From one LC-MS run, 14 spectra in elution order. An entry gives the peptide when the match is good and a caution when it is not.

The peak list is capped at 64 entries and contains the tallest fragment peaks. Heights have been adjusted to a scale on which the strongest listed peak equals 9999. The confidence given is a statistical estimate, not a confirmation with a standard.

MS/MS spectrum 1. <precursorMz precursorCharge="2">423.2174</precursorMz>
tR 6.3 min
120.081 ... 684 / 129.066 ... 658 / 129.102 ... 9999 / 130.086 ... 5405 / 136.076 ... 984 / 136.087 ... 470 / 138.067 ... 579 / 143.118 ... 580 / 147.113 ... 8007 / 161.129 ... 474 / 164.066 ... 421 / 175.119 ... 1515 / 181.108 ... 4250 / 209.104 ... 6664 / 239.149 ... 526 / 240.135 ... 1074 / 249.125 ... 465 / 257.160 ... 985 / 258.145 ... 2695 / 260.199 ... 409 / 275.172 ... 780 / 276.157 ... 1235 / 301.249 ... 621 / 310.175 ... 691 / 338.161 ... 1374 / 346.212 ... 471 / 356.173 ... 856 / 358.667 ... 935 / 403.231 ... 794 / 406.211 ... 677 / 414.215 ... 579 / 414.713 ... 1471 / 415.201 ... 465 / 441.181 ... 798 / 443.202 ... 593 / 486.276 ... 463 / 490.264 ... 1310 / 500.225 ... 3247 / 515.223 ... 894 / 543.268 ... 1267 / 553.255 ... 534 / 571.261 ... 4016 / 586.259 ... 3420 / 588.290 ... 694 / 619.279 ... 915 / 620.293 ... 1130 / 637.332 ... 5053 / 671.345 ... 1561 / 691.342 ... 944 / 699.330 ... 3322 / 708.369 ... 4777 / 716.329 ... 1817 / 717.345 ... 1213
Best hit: HAFSGAQK (very strong, 99%)
PTMs: none
Formula: C37H56N12O11
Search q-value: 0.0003
Peak assignments: [(120.081, "imm F"), (129.066, "int GA"), (129.102, "y1-H2O"), (130.086, "y1-NH3"), (147.113, "y1"), (181.108, "a2"), (209.104, "b2"), (257.160, "y2-H2O"), (258.145, "y2-NH3"), (275.172, "y2"), (338.161, "b3-H2O"), (346.212, "y3"), (356.173, "b3"), (403.231, "y4"), (414.215, "precursor-H2O^2+"), (443.202, "b4"), (490.264, "y5"), (500.225, "b5"), (543.268, "a6"), (553.255, "b6-H2O"), (571.261, "b6"), (637.332, "y6"), (691.342, "y7-NH3"), (708.369, "y7")]

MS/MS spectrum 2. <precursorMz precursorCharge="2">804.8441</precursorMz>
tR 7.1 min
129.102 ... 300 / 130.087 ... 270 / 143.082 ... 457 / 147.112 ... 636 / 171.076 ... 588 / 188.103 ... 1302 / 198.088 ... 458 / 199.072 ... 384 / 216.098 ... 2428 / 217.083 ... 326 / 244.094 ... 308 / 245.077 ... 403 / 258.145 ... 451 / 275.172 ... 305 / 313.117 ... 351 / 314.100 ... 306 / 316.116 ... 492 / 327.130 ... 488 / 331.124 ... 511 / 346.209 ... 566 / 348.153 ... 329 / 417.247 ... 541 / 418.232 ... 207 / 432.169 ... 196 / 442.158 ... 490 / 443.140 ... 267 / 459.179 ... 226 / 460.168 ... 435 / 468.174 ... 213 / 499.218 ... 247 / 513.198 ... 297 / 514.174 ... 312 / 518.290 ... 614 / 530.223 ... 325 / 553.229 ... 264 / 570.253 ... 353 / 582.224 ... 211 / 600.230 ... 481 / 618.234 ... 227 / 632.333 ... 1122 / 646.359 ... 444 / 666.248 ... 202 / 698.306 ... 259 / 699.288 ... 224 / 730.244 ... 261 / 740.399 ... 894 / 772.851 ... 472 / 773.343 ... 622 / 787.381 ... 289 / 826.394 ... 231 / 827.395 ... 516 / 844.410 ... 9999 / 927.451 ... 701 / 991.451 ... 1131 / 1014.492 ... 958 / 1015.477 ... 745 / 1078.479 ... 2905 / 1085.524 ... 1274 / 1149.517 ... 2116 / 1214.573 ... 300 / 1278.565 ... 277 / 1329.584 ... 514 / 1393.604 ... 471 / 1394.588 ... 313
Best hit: NTDQ(+0.98)ASM(+15.99)PDNTAAQK (very strong, 99%)
PTMs: deamidation on Q4 and oxidation on M7
Formula: C62H101N19O29S
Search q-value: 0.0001
Peak assignments: [(129.102, "y1-H2O"), (130.087, "y1-NH3"), (143.082, "int AA"), (147.112, "y1"), (188.103, "a2"), (198.088, "b2-H2O"), (199.072, "b2-NH3"), (216.098, "b2"), (217.083, "int TD"), (245.077, "int DQ(+0.98)"), (258.145, "y2-NH3"), (275.172, "y2"), (313.117, "b3-H2O"), (314.100, "b3-NH3"), (316.116, "int DQ(+0.98)A"), (327.130, "int PDN"), (331.124, "b3"), (346.209, "y3"), (417.247, "y4"), (432.169, "a4"), (442.158, "b4-H2O"), (443.140, "b4-NH3"), (460.168, "b4"), (513.198, "b5-H2O"), (514.174, "b5-NH3"), (518.290, "y5"), (570.253, "int PDNTAA"), (600.230, "b6-H2O"), (618.234, "b6"), (632.333, "y6"), (826.394, "y8-H2O"), (827.395, "y8-NH3"), (844.410, "y8"), (927.451, "y9-CH4SO"), (991.451, "y9"), (1078.479, "y10"), (1085.524, "y11-CH4SO"), (1149.517, "y11"), (1278.565, "y12"), (1329.584, "y13-CH4SO"), (1393.604, "y13")]

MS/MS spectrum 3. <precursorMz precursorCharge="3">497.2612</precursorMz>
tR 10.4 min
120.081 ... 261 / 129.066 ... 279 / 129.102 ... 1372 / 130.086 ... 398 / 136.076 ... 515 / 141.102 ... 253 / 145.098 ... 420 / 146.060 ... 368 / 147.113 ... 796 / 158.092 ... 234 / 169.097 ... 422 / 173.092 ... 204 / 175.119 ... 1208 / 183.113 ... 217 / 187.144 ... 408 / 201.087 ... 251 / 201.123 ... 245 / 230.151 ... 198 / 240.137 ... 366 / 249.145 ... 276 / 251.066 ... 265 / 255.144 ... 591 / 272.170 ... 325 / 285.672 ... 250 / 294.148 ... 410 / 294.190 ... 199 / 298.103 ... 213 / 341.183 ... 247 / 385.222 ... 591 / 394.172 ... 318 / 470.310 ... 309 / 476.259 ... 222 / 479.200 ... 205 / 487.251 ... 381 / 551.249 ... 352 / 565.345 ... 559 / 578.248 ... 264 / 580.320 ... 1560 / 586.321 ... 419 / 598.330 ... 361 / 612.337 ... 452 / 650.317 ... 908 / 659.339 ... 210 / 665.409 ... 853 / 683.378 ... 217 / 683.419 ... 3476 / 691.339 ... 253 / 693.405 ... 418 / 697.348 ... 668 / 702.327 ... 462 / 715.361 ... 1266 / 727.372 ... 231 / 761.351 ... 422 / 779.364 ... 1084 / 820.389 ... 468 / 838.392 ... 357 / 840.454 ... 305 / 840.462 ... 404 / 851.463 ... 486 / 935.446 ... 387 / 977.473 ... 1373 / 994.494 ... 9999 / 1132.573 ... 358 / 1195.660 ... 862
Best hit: RKPDTIEVQ(+0.98)QM(+15.99)K (weak, 50%); RKPDTIEVQQ(+0.98)M(+15.99)K (weak, 45%)
Peak assignments, taking the likeliest candidate: [(129.102, "y1-H2O"), (130.086, "y1-NH3"), (147.113, "y1"), (230.151, "y2-CH4SO"), (240.137, "b4-H2O^2+"), (249.145, "b4^2+"), (294.148, "y2"), (487.251, "y4-CH4SO"), (551.249, "y4"), (580.320, "b5-H2O"), (586.321, "y5-CH4SO"), (598.330, "b5"), (650.317, "y5"), (693.405, "b6-H2O"), (715.361, "y6-CH4SO"), (761.351, "y6-H2O"), (779.364, "y6"), (840.454, "b7")]

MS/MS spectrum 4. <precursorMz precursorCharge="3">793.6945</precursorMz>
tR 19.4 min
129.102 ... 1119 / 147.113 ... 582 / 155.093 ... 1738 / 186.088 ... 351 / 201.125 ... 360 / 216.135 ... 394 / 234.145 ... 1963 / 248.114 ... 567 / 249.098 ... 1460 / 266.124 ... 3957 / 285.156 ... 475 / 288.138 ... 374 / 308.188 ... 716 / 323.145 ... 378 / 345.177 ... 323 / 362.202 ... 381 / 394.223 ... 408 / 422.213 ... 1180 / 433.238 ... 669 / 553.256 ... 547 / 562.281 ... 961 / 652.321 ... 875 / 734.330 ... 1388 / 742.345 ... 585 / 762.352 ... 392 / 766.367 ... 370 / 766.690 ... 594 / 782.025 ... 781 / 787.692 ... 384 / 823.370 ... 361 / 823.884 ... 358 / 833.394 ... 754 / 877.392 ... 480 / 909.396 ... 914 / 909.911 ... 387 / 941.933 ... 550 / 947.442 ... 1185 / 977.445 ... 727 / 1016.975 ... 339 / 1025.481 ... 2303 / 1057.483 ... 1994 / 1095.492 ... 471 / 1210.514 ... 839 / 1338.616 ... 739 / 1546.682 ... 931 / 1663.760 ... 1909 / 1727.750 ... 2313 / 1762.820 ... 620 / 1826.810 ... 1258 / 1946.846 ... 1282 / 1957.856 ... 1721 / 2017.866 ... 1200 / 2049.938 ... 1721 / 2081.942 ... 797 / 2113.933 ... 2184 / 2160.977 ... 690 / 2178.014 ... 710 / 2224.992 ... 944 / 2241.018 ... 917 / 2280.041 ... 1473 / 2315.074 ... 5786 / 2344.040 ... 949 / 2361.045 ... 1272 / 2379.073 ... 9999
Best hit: HQGVMVGMGQKDS(+27.99)YVGDEAQSK (weak, 50%)
Peak assignments: [(129.102, "y1-H2O"), (147.113, "y1"), (186.088, "int QG"), (216.135, "y2-H2O"), (234.145, "y2"), (248.114, "b2-H2O"), (249.098, "b2-NH3"), (266.124, "b2"), (285.156, "int QGV"), (288.138, "int GVM"), (323.145, "b3"), (345.177, "y3-NH3"), (362.202, "y3"), (422.213, "b4"), (433.238, "y4"), (553.256, "b5"), (562.281, "y5"), (652.321, "b6"), (734.330, "y7"), (787.692, "precursor-H2O^3+"), (823.370, "b15^2+"), (833.394, "y8"), (909.396, "b17^2+"), (1057.483, "y20^2+"), (1546.682, "b14"), (1727.750, "y16"), (1826.810, "y17"), (1946.846, "b18"), (1957.856, "y18"), (2017.866, "b19"), (2113.933, "y20"), (2224.992, "y21-NH3"), (2379.073, "precursor")]

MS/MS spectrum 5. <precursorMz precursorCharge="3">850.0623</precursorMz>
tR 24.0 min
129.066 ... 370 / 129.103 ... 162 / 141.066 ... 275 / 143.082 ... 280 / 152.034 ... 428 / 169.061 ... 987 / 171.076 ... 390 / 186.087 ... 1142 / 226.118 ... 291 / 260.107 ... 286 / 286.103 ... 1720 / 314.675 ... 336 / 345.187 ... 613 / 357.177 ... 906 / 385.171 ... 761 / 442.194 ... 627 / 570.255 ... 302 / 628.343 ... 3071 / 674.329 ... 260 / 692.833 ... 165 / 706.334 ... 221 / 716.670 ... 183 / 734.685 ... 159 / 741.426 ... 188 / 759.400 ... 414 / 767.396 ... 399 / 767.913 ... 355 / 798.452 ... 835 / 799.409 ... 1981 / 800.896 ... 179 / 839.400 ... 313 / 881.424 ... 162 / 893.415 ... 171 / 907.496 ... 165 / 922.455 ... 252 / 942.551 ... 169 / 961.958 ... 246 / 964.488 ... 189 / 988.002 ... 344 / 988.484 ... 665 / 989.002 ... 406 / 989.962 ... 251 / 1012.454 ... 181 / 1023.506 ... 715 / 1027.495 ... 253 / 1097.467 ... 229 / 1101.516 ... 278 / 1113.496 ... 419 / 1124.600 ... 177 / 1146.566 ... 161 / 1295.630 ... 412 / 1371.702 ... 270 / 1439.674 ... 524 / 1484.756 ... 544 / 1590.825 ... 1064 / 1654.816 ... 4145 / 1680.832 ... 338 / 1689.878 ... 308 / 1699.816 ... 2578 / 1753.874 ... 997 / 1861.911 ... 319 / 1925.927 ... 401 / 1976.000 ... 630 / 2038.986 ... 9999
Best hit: unknown

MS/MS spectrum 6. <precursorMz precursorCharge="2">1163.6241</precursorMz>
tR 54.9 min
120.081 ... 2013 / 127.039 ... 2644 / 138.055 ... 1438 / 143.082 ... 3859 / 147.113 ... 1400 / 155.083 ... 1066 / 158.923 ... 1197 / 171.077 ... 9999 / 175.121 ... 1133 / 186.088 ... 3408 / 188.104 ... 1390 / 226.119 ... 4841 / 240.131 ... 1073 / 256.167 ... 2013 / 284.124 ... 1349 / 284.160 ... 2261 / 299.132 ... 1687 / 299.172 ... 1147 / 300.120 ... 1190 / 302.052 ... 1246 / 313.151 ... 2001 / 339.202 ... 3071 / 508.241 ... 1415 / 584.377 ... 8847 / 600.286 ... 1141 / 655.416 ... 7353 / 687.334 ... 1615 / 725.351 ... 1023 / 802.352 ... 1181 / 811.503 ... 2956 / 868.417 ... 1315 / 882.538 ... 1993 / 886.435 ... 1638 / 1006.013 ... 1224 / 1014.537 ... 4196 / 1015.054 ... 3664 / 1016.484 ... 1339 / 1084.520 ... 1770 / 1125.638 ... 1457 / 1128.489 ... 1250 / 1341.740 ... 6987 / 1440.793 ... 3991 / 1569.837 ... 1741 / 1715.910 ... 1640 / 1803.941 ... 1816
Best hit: ANLPQSFQVDTSK(+27.99)AGVAPLQVK (weak, 40%)
Peak assignments: [(120.081, "imm F"), (147.113, "y1"), (186.088, "b2"), (226.119, "int PQ"), (299.172, "b3"), (313.151, "int PQS"), (339.202, "int LPQ"), (584.377, "y5"), (655.416, "y6"), (811.503, "y8"), (868.417, "b8-H2O"), (882.538, "y9"), (886.435, "b8"), (1006.013, "y19-NH3^2+"), (1014.537, "y19^2+"), (1341.740, "y13"), (1440.793, "y14"), (1715.910, "y16")]

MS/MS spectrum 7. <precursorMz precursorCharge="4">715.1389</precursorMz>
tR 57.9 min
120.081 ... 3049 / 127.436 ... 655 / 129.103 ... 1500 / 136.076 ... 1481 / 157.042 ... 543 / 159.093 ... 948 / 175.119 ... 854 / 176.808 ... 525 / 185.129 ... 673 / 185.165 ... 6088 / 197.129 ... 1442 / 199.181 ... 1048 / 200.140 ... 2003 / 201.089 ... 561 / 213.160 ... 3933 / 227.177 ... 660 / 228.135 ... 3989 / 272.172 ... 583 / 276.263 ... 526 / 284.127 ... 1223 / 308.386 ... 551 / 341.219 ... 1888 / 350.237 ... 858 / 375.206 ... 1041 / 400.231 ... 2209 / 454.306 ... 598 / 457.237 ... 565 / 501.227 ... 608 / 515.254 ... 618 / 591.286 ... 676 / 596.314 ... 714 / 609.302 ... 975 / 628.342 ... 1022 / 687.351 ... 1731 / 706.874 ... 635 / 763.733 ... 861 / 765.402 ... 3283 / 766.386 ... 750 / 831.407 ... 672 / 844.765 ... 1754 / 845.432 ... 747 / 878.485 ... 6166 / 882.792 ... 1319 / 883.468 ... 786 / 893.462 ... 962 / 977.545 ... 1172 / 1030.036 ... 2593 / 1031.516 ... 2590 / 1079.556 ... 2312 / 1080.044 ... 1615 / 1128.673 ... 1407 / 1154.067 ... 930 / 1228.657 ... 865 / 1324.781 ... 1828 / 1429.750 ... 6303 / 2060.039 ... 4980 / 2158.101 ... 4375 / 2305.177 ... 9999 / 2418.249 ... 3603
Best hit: no reliable match

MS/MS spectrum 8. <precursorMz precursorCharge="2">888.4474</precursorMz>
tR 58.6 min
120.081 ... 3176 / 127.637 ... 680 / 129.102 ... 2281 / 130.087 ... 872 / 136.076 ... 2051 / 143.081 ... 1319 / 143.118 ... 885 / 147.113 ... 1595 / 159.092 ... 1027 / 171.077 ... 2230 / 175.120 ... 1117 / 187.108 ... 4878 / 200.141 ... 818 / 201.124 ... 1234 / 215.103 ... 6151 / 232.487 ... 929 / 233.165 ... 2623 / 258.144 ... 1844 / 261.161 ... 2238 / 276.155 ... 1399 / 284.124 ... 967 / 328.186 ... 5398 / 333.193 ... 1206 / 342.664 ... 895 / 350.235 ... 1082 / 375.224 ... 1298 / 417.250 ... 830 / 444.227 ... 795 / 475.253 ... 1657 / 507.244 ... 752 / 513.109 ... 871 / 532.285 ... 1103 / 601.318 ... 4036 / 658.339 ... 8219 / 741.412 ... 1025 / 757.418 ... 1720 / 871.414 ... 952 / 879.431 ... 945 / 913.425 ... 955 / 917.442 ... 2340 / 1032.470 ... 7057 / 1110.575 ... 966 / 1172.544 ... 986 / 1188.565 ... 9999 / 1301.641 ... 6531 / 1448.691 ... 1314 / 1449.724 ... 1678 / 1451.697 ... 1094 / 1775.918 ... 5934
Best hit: DVLFLK(+27.99)DC(+57.02)VGPEVEK (strong, 90%)
PTMs: formylation on K6 and carbamidomethylation on C8
Formula: C79H126N18O26S
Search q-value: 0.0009
Peak assignments: [(120.081, "imm F"), (129.102, "y1-H2O"), (130.087, "y1-NH3"), (147.113, "y1"), (187.108, "a2"), (215.103, "b2"), (233.165, "int LF-CO"), (258.144, "y2-H2O"), (261.161, "int LF"), (276.155, "y2"), (284.124, "int GPE"), (328.186, "b3"), (375.224, "y3"), (417.250, "int FLK(+27.99)"), (475.253, "b4"), (601.318, "y5"), (658.339, "y6"), (757.418, "y7"), (879.431, "precursor-H2O^2+"), (917.442, "y8"), (1032.470, "y9"), (1188.565, "y10"), (1301.641, "y11"), (1448.691, "y12")]

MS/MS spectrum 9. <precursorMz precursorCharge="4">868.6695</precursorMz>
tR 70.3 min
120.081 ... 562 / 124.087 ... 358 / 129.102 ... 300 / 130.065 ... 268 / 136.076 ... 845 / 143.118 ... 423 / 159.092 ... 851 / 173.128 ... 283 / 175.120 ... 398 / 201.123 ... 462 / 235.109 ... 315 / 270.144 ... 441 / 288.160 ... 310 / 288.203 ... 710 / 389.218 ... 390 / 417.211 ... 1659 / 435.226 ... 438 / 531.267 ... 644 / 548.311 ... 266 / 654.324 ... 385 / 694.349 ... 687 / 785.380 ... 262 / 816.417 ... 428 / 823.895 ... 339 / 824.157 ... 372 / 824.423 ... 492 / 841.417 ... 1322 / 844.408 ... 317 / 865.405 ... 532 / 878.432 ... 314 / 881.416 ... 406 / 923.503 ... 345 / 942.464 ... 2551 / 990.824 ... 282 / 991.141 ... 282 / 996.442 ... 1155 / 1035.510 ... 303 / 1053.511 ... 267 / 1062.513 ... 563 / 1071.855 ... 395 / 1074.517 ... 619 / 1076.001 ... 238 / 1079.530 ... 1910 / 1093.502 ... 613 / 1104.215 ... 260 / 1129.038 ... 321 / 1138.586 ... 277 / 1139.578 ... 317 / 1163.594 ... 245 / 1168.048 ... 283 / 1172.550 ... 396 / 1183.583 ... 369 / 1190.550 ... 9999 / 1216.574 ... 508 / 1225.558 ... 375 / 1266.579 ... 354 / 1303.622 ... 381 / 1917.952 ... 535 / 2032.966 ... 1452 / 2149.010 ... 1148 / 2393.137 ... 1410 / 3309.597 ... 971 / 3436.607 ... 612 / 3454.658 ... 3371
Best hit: YPIEHGIITNWDDMEK(+14.02)IWHHTFYNELR (moderate, 65%); YPIEHGIITNWDDME(+14.02)KIWHHTFYNELR (very weak, 20%)
Peak assignments, taking the likeliest candidate: [(120.081, "imm F"), (136.076, "imm Y"), (159.092, "imm W"), (175.120, "y1"), (288.203, "y2"), (531.267, "y8-H2O^2+"), (654.324, "b11-NH3^2+"), (694.349, "y5"), (841.417, "y6"), (923.503, "b8"), (942.464, "y7"), (1035.510, "b17^2+"), (1062.513, "y8-NH3"), (1074.517, "y16^2+"), (1079.530, "y8"), (1138.586, "b10"), (1216.574, "y9"), (1266.579, "y19-NH3^2+"), (1917.952, "y14"), (2032.966, "y15"), (2393.137, "b19")]

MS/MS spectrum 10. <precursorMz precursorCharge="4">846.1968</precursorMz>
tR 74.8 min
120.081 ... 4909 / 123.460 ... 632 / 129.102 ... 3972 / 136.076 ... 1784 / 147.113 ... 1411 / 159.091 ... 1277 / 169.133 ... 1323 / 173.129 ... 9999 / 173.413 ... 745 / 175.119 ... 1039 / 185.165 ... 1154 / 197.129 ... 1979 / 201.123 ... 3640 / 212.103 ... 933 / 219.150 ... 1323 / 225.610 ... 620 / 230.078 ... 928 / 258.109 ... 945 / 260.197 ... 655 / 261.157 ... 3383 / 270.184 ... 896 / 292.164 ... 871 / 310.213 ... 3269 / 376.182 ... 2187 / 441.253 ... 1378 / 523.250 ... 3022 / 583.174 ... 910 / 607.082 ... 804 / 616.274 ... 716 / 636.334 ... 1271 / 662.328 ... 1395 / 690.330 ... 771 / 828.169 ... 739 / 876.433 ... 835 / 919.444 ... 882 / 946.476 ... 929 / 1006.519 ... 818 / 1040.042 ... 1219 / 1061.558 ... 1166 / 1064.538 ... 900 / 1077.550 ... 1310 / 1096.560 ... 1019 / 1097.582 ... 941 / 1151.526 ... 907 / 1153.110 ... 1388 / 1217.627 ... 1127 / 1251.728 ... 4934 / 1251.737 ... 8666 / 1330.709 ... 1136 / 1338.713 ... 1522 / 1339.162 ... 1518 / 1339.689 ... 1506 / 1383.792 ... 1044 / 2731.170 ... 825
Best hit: SIVDYKPNLDLLEQQH(+57.02)QLIQEALIFDNK (very weak, 25%); SIVDYK(+57.02)PNLDLLEQQHQLIQEALIFDNK (very weak, 5%)
Peak assignments, taking the likeliest candidate: [(120.081, "imm F"), (129.102, "y1-H2O"), (136.076, "imm Y"), (147.113, "y1"), (173.129, "a2"), (201.123, "b2"), (261.157, "y2"), (376.182, "y3"), (523.250, "y4"), (636.334, "y5"), (1040.042, "b17^2+"), (1077.550, "y9"), (1096.560, "b18^2+"), (1153.110, "b19^2+"), (1338.713, "y22^2+")]

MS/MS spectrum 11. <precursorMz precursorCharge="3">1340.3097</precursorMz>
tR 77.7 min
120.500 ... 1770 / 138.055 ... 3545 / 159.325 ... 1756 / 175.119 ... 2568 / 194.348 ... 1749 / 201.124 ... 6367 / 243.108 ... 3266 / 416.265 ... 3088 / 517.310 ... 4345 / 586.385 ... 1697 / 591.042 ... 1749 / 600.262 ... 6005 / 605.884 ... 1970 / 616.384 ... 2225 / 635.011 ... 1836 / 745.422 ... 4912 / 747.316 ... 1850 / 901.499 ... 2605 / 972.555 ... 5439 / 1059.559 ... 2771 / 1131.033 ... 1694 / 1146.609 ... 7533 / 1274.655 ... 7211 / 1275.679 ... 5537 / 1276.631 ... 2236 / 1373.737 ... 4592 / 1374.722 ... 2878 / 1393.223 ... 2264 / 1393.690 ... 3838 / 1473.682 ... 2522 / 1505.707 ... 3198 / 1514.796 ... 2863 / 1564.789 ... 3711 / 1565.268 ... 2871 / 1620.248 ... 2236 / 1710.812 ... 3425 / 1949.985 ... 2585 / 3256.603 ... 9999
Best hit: DIENQYETQITQIEHEVSSSGQEVQSSAK(+27.99)EVTQLR (weak, 40%)
Peak assignments: [(175.119, "y1"), (201.124, "a2"), (243.108, "int NQ"), (416.265, "y3"), (517.310, "y4"), (600.262, "b5"), (616.384, "y5"), (745.422, "y6"), (901.499, "y7"), (972.555, "y8"), (1146.609, "y10"), (1274.655, "y11"), (1373.737, "y12"), (3256.603, "y29")]

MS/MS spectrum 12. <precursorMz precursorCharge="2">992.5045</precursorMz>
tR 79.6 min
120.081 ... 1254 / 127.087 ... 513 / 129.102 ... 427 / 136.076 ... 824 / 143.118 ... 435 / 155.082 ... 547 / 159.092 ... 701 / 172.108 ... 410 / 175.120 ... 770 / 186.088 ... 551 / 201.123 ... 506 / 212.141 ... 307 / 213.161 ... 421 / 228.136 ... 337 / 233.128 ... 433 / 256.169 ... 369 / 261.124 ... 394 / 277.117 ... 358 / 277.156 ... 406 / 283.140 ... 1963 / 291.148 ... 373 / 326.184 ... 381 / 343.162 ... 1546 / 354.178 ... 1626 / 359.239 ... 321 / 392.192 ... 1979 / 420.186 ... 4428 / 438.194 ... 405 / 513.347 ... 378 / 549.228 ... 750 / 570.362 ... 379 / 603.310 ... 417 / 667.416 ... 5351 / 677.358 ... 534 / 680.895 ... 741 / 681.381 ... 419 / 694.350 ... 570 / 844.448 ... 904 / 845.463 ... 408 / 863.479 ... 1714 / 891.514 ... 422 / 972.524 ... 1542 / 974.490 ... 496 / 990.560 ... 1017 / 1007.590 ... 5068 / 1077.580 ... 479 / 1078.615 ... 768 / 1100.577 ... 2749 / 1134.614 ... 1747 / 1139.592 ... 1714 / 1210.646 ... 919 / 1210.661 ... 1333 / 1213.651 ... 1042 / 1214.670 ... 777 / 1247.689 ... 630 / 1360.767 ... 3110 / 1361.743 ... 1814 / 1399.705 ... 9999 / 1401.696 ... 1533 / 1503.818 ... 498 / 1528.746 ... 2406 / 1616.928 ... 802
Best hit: LNDLEDALQQAK(+42.01)EDLAR (strong, 90%)
PTMs: acetylation on K12
Formula: C83H138N24O32
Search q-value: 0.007
Peak assignments: [(143.118, "imm K(ac)"), (175.120, "y1"), (228.136, "b2"), (343.162, "b3"), (359.239, "y3"), (603.310, "y5"), (844.448, "y7"), (972.524, "y8"), (1100.577, "y9"), (1213.651, "y10"), (1399.705, "y12"), (1528.746, "y13")]

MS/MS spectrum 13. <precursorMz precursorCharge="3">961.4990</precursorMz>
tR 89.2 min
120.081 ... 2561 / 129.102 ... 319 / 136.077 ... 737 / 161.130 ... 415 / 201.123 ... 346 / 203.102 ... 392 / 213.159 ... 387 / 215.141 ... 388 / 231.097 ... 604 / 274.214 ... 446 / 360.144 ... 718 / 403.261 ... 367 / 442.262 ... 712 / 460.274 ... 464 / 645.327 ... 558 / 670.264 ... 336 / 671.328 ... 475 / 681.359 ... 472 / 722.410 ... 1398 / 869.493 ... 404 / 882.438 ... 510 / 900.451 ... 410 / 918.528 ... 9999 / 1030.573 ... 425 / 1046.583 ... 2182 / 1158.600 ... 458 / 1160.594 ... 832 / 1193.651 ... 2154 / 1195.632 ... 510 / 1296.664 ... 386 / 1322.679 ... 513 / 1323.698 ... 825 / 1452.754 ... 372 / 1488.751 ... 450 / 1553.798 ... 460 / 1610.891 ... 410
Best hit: LSENNIQTIFAVTEEFQPVYK(+42.01)ELK (weak, 40%)
Peak assignments: [(120.081, "imm F"), (129.102, "y1-H2O"), (136.077, "imm Y"), (201.123, "b2"), (203.102, "int TE-CO"), (215.141, "int TI"), (231.097, "int TE"), (671.328, "b6"), (722.410, "y5"), (882.438, "b8-H2O"), (900.451, "b8"), (918.528, "y7"), (1046.583, "y8"), (1160.594, "b10"), (1193.651, "y9"), (1322.679, "y10")]

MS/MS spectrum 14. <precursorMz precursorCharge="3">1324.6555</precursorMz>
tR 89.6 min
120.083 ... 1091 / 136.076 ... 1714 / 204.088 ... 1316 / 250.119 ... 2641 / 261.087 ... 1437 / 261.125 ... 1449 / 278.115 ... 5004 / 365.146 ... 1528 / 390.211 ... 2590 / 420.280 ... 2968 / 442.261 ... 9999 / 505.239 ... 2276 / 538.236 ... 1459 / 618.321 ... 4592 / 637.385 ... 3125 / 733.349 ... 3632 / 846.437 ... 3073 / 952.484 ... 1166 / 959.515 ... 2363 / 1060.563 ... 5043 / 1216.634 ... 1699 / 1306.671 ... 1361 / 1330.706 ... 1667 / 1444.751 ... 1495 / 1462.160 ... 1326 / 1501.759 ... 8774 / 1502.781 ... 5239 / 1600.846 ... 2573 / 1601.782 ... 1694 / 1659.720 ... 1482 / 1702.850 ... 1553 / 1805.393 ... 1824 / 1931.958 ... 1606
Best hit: NYSPYYNTIDDLKDQIVDLTVGNNK(+27.99)TLLDIDNTR (weak, 40%)
Peak assignments: [(136.076, "imm Y"), (250.119, "a2"), (261.087, "b2-NH3"), (261.125, "int PY"), (278.115, "b2"), (365.146, "b3"), (390.211, "y3"), (505.239, "y4"), (618.321, "y5"), (733.349, "y6"), (846.437, "y7"), (959.515, "y8"), (1060.563, "y9"), (1216.634, "y10"), (1330.706, "y11"), (1444.751, "y12"), (1501.759, "y13"), (1600.846, "y14")]

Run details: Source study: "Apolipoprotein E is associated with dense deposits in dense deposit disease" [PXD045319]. Organism(s): Homo sapiens. Sample details: material: laser-microdissected glomeruli (FFPE kidney biopsy). Digestion was done with trypsin.